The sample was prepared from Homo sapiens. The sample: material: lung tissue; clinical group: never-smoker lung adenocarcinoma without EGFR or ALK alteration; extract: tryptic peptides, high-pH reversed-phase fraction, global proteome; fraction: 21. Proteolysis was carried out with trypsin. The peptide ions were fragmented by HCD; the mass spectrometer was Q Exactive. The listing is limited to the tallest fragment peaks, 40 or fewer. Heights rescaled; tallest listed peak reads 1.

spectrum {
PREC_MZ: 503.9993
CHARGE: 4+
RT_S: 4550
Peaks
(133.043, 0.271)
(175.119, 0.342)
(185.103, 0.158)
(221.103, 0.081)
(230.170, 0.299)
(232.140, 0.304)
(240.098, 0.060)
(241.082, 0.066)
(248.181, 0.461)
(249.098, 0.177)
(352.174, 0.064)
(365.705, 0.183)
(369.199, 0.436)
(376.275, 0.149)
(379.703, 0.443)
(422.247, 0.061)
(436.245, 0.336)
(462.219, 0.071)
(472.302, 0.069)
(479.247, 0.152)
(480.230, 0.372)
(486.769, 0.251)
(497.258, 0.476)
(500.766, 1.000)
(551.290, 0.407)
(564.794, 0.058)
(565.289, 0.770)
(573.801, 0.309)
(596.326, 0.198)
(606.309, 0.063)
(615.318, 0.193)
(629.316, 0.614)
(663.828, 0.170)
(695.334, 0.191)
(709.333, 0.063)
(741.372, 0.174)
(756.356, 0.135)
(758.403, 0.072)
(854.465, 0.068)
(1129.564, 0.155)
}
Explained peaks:
- y1 +R, 175.119
- y2 +G, 232.140
- y3 +H, 369.199
- y3(2+), 185.103
- y4 +Q, 497.258
- y5 +V, 596.326
- y6 +C(+57.02), 756.356
- b4, 758.403
- b4(2+), 379.703
- b5(2+) +L, 436.245
- b6(2+) +E, 500.766
- b7 +E, 1129.564
- b7(2+), 565.289
- b8(2+) +Q, 629.316
- b9(2+) +C(+57.02), 709.333
- y3-NH3, 352.174
- y4-H2O, 479.247
- y4-NH3, 480.230
- b4-NH3, 741.372
- imm C(cam), 133.043
- tag ion, 230.170
Call: (+229.16)-RNEELEEQC(+57.02)VQHGR
Confidence: 99%
PTMs: a TMT 6/10/11-plex tag on the N-terminus and carbamidomethylation on C9; Molecular formula: C78[13C]4H134N27[15N]O29S; Theoretical neutral mass: 2011.9697 Da; Explained intensity: 69%; Bond coverage: 10 of 13; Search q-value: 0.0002; Source protein: Serologically defined colon cancer antigen 8 (SDCCAG8, Q86SQ7); Measured neutral mass: 2011.968 Da; Order not shown by the fragments: R1-E4